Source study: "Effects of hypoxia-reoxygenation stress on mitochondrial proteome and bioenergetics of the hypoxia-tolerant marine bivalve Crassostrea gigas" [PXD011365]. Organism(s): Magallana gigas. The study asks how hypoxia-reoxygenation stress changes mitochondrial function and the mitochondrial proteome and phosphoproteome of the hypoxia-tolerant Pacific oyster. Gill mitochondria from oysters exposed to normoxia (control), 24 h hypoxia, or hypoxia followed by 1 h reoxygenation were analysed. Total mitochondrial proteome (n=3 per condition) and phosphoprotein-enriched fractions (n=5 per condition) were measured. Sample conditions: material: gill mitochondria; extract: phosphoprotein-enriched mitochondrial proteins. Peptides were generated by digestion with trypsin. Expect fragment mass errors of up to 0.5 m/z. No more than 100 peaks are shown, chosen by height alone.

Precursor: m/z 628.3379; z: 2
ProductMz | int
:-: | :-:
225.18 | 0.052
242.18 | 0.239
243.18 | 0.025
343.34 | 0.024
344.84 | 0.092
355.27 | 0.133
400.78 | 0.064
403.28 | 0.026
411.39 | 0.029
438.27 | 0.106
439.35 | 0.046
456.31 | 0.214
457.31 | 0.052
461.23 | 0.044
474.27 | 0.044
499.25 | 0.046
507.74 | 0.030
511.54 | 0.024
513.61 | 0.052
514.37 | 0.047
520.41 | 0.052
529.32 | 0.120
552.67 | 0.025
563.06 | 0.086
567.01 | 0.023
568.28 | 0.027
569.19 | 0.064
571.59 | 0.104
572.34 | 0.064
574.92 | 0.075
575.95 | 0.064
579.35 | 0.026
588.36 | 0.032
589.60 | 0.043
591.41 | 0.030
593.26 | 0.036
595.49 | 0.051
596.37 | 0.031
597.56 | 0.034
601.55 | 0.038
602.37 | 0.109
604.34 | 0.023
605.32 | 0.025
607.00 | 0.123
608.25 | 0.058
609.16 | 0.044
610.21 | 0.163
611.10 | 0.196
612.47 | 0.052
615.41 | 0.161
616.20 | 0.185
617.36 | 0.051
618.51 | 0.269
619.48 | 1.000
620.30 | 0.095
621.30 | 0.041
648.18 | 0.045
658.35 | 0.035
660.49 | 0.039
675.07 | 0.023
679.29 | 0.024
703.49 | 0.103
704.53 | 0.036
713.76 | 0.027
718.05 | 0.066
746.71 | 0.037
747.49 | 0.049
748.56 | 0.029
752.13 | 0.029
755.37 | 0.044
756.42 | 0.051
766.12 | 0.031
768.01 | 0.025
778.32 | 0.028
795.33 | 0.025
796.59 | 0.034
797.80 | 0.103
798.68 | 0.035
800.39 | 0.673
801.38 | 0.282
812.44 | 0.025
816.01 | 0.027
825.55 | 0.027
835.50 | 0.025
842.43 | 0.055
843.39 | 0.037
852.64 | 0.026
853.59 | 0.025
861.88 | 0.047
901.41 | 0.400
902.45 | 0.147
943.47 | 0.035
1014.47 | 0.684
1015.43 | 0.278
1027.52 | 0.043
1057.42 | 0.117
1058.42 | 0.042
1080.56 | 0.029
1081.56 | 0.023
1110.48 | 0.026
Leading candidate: IQLTPNDAEVR
ID confidence: 99%
Also possible: -
PTMs: none
Molecular formula: C53H90N16O19
Mass error: +3.5 ppm
Intensity explained: 50%
Backbone bonds with an ion: 6 of 10
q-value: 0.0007
Neutral mass: 1254.661 Da
Residues whose order the peaks leave open: I1-Q2, N6-D7, E9-R11
Annotated peaks:
225.18	b2-NH3+
242.18	b2+
355.27	b3+
403.28	y3+
438.27	b4-H2O+
456.31	b4+
474.27	y4+
563.06	y10-H2O++
619.48	parent-H2O++
703.49	y6+
704.53	y6+ M+1
800.39	y7+
801.38	y7+ M+1
835.50	b8-H2O+
901.41	y8+
902.45	y8+ M+1
1014.47	y9+
1015.43	y9+ M+1